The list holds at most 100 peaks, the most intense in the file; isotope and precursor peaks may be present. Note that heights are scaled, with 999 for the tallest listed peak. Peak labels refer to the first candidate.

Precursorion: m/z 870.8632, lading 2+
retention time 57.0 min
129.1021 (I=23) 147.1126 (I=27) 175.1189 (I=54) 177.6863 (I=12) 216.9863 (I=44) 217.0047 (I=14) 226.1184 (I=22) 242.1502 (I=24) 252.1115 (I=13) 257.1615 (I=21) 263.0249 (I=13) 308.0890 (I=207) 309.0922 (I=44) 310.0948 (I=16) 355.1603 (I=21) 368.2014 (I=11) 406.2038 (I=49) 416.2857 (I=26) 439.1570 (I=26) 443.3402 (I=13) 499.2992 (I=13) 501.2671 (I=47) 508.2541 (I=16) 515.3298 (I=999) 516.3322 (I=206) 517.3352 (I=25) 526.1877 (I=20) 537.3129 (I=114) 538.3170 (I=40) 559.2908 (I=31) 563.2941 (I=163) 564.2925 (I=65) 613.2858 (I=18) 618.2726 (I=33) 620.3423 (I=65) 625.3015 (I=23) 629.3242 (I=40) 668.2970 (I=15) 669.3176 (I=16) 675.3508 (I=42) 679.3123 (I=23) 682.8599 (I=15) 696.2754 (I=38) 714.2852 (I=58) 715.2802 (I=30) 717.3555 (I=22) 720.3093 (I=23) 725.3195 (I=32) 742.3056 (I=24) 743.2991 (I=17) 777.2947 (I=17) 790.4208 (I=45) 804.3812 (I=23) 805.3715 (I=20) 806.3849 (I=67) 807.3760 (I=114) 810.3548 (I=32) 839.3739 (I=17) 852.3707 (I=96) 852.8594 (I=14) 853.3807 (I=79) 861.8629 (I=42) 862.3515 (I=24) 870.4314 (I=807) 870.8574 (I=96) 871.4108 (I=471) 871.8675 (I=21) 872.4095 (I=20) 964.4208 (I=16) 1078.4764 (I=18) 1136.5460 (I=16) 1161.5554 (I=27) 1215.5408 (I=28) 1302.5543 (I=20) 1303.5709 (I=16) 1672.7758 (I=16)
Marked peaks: 175.12 [y1]; 406.20 [y4]; 964.42 [y9]; 1078.48 [y10]; 1215.54 [y11]; 1302.55 [y12]; 720.31 [y13++]; 439.16 [b4]; 526.19 [b5]; 777.29 [b7]; 861.86 [prec-H2O++]; 862.35 [prec-NH3++]; 870.86 [prec++]
Match: [Acetyl]-SGDHSHNDSQIDSGSR
How sure: very likely, 90%
Calculated mass: 1739.7095 Da
Precursor error: +1.3 ppm
Cleavages seen: 7 of 15
From protein: DNA topoisomerase I (top1a, Q1ED17)
Taxon: Danio rerio
Precursor neutral mass: 1739.712 Da
Order taken from the database: S1-D3, D8-D12, S13-S15

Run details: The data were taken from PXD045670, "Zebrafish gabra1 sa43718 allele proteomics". The sample comes from Danio rerio. Experimental condition: material: whole brain homogenate. Cleaved with trypsin. Run on Q Exactive.